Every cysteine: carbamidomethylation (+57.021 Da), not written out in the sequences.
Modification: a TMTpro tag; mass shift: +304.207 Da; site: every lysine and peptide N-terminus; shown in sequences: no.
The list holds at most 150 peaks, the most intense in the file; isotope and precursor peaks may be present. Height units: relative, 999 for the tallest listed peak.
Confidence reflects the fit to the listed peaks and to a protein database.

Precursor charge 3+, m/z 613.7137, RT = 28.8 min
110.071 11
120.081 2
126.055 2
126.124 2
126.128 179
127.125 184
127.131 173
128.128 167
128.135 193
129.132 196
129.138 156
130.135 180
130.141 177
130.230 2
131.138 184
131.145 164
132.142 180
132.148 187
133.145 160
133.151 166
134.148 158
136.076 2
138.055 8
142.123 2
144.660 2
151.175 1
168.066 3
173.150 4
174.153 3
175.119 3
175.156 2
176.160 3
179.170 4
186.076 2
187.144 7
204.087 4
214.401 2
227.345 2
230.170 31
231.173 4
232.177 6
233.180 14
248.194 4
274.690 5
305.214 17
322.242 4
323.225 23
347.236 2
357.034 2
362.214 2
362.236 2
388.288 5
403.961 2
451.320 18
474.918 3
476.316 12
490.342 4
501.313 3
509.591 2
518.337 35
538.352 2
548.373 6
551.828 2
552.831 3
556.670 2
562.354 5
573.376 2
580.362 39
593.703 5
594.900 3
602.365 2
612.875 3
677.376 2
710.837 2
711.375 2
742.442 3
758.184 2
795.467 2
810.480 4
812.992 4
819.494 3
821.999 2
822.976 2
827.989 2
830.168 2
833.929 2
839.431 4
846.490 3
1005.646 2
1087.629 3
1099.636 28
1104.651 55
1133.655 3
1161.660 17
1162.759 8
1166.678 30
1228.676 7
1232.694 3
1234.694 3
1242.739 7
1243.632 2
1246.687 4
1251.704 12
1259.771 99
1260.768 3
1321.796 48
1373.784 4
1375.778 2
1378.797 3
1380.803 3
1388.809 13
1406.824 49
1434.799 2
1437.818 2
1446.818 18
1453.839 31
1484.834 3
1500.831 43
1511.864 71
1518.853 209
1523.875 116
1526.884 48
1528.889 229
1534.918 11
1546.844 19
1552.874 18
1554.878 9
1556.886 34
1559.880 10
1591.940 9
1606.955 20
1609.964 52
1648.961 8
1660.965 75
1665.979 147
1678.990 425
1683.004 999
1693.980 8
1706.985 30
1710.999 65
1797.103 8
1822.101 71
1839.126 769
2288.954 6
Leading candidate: GRPPKDEK
How sure: high
PTMs: only the fixed ones | Monoisotopic mass: 1838.1196 Da | Matched intensity: 54% | Backbone bonds with an ion: 4 of 7 | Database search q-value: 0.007 | From protein: Cytokine-like nuclear factor N-PAC (Glyr1, Q5RKH0) | Residues: 171-178 | Organism: Rattus norvegicus | Neutral mass: 1838.119 Da | Order not fixed by the main ion series: P3-D6
Peak assignments: 451.320 y(1) +K, 580.362 y(2) +E, 1321.796 y(6), 362.236 b(1) +G, 518.337 b(2) +R, 1259.771 b(6), 1388.809 b(7) +E, 562.354 y(2)-H2O, 677.376 y(3)-H2O, 501.313 b(2)-NH3, 1242.739 b(6)-NH3, 490.342 a(2), 1839.126 p, 305.214 cleaved tag, 126.124 reporter ion, 126.128 reporter ion, 127.125 reporter ion, 127.131 reporter ion, 128.128 reporter ion, 128.135 reporter ion, 129.132 reporter ion, 129.138 reporter ion, 130.135 reporter ion, 130.141 reporter ion, 131.138 reporter ion, 131.145 reporter ion, 132.142 reporter ion, 132.148 reporter ion, 133.145 reporter ion, 133.151 reporter ion, 134.148 reporter ion, 1260.768 b(6) iso1

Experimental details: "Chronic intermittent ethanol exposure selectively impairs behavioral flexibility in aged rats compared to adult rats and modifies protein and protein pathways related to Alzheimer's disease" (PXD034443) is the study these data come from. Taxon: Rattus norvegicus. The sample: material: hippocampus; time: young adult (8 weeks old at start); tmt mix: ethanol gavage and water gavage rats; fraction: 8. The enzyme used for digestion was trypsin. The mass spectrometer used for acquisition was Q Exactive HF.